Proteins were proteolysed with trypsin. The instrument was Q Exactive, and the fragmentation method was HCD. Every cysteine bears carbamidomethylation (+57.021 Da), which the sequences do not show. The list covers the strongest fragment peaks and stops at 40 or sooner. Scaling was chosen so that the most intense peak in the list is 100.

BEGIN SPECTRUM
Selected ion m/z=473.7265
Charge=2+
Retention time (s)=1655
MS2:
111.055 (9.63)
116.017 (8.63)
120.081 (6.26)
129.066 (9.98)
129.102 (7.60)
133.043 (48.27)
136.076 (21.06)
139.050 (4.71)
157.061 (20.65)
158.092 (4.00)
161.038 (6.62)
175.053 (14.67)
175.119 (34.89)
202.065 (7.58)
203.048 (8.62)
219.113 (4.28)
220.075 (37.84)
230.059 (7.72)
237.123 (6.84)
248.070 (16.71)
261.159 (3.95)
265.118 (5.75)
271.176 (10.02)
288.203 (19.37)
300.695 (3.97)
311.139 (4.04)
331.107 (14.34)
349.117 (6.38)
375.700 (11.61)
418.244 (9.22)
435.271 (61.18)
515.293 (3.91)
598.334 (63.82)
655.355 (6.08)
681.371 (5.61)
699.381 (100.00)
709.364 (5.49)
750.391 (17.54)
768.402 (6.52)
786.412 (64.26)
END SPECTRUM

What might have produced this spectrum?
CSTYFLR (prob. 0.99)

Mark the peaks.
175.119 [y1+ +R], 288.203 [y2+ +L], 435.271 [y3+ +F], 598.334 [y4+ +Y], 699.381 [y5+ +T], 786.412 [y6+ +S], 248.070 [b2+ +CS], 349.117 [b3+ +T], 158.092 [y1-NH3+], 271.176 [y2-NH3+], 418.244 [y3-NH3+], 681.371 [y5-H2O+], 768.402 [y6-H2O+], 230.059 [b2-H2O+], 331.107 [b3-H2O+], 133.043 [a1+], 220.075 [a2+], 237.123 [int. TY-CO], 261.159 [int. FL], 265.118 [int. TY], 311.139 [int. YF], 120.081 [F immonium], 136.076 [Y immonium]